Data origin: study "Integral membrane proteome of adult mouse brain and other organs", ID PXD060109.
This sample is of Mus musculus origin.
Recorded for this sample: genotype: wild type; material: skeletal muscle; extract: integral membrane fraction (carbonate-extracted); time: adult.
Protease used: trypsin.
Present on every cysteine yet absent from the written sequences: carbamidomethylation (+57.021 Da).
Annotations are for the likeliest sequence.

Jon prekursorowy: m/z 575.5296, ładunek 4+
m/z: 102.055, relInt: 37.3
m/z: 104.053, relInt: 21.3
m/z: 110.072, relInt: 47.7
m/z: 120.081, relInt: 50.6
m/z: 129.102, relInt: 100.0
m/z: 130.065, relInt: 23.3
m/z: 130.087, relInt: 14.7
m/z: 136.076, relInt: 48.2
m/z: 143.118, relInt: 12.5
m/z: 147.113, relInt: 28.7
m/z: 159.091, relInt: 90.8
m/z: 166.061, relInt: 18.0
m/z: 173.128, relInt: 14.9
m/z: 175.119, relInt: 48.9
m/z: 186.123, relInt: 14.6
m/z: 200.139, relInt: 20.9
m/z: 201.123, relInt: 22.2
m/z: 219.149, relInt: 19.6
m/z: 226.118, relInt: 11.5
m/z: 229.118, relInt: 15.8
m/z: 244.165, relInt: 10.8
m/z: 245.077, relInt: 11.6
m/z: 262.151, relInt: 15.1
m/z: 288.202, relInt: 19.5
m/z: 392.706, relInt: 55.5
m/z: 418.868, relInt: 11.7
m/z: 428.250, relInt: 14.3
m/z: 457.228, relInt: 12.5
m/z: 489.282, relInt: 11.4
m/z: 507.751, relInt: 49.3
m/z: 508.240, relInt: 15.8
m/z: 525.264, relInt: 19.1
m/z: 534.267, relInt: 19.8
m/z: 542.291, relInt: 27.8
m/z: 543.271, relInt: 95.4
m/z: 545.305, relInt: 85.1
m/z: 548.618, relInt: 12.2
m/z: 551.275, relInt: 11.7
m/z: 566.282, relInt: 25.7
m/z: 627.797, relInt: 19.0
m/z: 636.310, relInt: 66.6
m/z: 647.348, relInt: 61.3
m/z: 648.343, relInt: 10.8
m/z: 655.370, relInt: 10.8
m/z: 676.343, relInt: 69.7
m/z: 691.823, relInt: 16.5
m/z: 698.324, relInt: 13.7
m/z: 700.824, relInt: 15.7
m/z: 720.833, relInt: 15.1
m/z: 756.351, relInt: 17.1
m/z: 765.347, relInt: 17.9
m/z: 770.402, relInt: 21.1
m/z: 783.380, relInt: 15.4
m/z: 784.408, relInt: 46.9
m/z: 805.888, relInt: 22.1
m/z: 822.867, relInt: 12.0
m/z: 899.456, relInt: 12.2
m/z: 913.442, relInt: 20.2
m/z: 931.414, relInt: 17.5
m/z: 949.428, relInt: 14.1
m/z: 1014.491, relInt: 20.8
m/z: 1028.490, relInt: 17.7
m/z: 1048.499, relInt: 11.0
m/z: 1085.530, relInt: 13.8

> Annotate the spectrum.
102.055 → Imm-E
110.072 → Imm-H
159.091 → Imm-W
175.119 → y1
200.139 → b2
201.123 → int LD-CO
229.118 → int LD
245.077 → int DE
262.151 → y2
392.706 → y7++
428.250 → b4
457.228 → y8++
489.282 → y4
507.751 → y9++
525.264 → b5-NH3
534.267 → y10-H2O++
542.291 → b5
543.271 → y10++
627.797 → y11-NH3++
636.310 → y11++
647.348 → y6
655.370 → b6
691.823 → y12-H2O++
700.824 → y12++
756.351 → y13-H2O++
765.347 → y13++
770.402 → b7
784.408 → y7
822.867 → y14++
899.456 → b8
913.442 → y8
1014.491 → y9
1028.490 → b9
1085.530 → y10

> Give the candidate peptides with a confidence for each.
AKLDNLDEEWATEHASQVSR
P(correct): 99%

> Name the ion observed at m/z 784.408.
m/z: 784.408 | Ion: y7 | Description: the last 7 residues (HASQVSR), charge 1+

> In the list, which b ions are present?
b2, b4, b5, b6, b7, b8 and b9.

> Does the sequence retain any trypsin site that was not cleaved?
The chain stayed uncut after K2, which makes 1.

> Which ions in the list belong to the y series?
y1, y2, y4, y6, y7, y8, y9, y10, y11, y12, y13 and y14.